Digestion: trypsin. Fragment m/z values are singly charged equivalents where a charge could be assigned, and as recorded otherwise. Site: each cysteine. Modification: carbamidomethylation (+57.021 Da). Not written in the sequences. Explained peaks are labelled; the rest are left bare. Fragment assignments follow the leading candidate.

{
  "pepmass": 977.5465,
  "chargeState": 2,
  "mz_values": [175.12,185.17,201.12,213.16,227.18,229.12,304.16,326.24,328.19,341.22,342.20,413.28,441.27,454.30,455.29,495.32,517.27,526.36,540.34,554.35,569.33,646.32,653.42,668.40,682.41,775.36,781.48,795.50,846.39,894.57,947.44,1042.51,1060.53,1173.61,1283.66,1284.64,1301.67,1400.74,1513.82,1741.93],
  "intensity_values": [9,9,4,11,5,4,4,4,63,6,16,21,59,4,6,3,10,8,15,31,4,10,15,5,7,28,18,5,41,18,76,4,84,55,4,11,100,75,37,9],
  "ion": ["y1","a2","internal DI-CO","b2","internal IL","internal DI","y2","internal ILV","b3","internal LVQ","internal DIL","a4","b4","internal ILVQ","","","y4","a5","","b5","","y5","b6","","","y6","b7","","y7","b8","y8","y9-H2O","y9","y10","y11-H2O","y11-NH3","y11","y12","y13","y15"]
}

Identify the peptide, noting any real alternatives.
IVDILVQLLTAEENVER - 99%